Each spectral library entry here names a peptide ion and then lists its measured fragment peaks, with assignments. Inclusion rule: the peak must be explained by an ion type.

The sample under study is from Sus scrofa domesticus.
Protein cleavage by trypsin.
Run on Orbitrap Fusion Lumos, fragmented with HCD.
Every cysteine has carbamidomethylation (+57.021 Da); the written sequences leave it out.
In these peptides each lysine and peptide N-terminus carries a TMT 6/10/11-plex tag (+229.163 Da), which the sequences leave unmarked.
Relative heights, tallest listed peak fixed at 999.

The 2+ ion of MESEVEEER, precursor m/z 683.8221
158.092	184	y1-NH3
175.119	720	y1
217.082	54	int(ES)
230.170	731	cleaved tag
241.082	76	int(EE-H2O)
259.092	73	int(EE)
287.135	92	y2-NH3
304.161	636	y2
333.216	143	a1
361.211	190	b1
433.204	182	y3
462.259	105	a2
490.253	308	b2
549.291	57	a3
577.285	225	b3
661.315	200	y5
678.333	278	a4
688.317	62	b4-H2O
706.327	999	b4
777.402	108	a5
805.396	450	b5
877.388	268	y7
906.444	107	a6
934.438	450	b6
1006.430	176	y8
1035.487	57	a7
1063.480	186	b7
How sure: almost certain, 99%

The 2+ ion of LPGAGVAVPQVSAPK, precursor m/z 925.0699
226.118	220	int(PGA)
228.134	34	int(AGV)
230.170	999	cleaved tag
283.140	130	int(PGAG)
315.259	239	a1
325.187	62	int(VPQ)
343.254	265	b1
376.276	187	y1
382.208	98	int(PGAGV)
453.245	155	int(PGAGVA)
473.328	528	y2
497.328	42	b3
540.371	29	a4
544.365	80	y3
568.365	51	b4
625.387	129	b5
631.398	81	y4
696.461	61	a6
724.455	143	b6
730.468	25	y5
795.492	208	b7
866.566	22	a8
894.560	94	b8
955.576	146	y7
How sure: almost certain, 99%

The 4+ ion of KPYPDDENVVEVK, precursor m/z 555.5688
136.076	301	imm Y
230.170	798	cleaved tag
328.114	66	int(PDD)
376.276	725	y1
424.276	313	b3(2+)
475.345	385	y2
530.316	403	b5(2+)
571.200	81	int(PDDEN)
587.429	233	b1
587.829	999	b6(2+)
604.387	538	y3
652.351	560	b7(2+)
703.455	242	y4
709.372	887	b8(2+)
750.386	68	b9-NH3(2+)
847.546	57	b3
How sure: almost certain, 99%

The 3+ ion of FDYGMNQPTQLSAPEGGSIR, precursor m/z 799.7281
120.081	55	imm F
136.076	77	imm Y
158.092	64	y1-NH3
171.113	72	int(PT-CO)
175.119	250	y1
181.097	103	int(PT-H2O)
199.107	143	int(PT)
212.103	55	int(TQ-H2O)
227.102	139	int(PE)
230.113	54	int(TQ)
230.170	704	cleaved tag
284.124	92	int(PEG)
309.155	162	int(QPT-H2O)
327.166	123	int(QPT)
341.145	84	int(PEGG)
349.244	83	a1
377.238	134	b1
428.177	68	int(PEGGS)
489.277	350	y5
492.265	702	b2
618.320	97	y6
627.334	105	a3
655.329	336	b3
698.346	126	y7-NH3
712.350	999	b4
715.372	531	y7
786.409	215	y8
815.395	293	a5
843.390	456	b5
873.441	564	y9
929.438	120	a6
957.432	400	b6
986.524	196	y10
1057.495	104	a7
1068.465	68	b7-NH3
1085.490	249	b7
1097.557	78	y11-NH3
1114.581	82	y11
1312.682	94	y13
How sure: almost certain, 99%